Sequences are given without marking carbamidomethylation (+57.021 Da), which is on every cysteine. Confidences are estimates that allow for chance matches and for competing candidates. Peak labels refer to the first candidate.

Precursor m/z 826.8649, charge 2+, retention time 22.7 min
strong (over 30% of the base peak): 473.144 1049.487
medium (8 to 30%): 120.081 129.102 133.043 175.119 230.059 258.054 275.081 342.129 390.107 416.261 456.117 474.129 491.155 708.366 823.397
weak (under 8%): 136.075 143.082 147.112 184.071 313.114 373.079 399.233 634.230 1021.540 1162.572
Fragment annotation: [(133.04, "a1"), (136.08, "immonium Y"), (175.12, "y1"), (258.05, "b2-NH3"), (275.08, "b2"), (342.13, "internal PED"), (373.08, "b3-NH3"), (390.11, "b3"), (399.23, "y3-NH3"), (416.26, "y3"), (473.14, "b4-H2O"), (474.13, "b4-NH3"), (491.16, "b4"), (634.23, "internal PEDYE"), (708.37, "y5"), (823.40, "y6"), (1049.49, "y8"), (1162.57, "y9")]
Hits:
1. CNDTIPEDYEIQR (prob. 99%)
Modified residues: only the fixed ones | Theoretical neutral mass: 1651.7148 Da | Error: +0.3 ppm | Intensity explained: 82% | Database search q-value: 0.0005 | Observed mass: 1651.715 Da

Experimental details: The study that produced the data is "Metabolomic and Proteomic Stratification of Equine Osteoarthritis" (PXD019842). The sample analysed here came from Equus caballus. The sample: material: synovial fluid; extract: ProteoMiner depleted. Protein digestion was performed with trypsin. Source instrument: Q Exactive.